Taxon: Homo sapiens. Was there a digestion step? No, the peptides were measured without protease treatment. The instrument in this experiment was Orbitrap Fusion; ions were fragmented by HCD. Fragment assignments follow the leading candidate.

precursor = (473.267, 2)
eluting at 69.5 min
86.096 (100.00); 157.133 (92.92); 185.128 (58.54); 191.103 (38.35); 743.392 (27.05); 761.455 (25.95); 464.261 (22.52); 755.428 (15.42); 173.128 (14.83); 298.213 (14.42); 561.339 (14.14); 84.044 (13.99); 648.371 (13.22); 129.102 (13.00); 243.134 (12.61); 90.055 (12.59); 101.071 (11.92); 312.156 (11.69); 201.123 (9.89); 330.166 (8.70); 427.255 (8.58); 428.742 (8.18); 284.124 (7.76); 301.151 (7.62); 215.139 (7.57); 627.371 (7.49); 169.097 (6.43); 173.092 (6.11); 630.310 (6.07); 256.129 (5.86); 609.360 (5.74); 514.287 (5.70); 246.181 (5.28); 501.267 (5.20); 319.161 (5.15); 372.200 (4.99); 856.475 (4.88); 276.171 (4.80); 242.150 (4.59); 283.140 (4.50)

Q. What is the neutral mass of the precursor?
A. The expression (m/z − 1.00728) × 2 evaluates to 944.519 Da.

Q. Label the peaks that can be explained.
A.
Imm-L/I: 86.10
a2: 157.13
b2: 185.13
y2: 191.10
y7-H2O: 743.39
precursor-H2O(2+): 464.26
b7: 755.43
internal SL-CO: 173.13
b3: 298.21
Imm-E-H2O: 84.04
internal LE: 243.13
y1: 90.06
Imm-Q: 101.07
internal LES-H2O: 312.16
internal SL: 201.12
internal LES: 330.17
b4: 427.26
y3-H2O: 301.15
internal LE-CO: 215.14
b6: 627.37
y2-H2O: 173.09
y6-H2O: 630.31
b6-H2O: 609.36
b5: 514.29
y5-H2O: 501.27
y3: 319.16
b8: 856.48
internal LQ: 242.15

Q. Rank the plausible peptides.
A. AILESLQTA (firm)

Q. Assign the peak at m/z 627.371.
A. The peak at m/z 627.371 is the ion b6, which here means the first 6 residues (AILESL), charge 1+.

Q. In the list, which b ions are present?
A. b2, b3, b4, b5, b6, b7 and b8.

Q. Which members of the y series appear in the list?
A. y1, y2 and y3.

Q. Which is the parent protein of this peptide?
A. EPM2A-interacting protein 1 (EPM2AIP1, Q7L775), residues 226 to 234.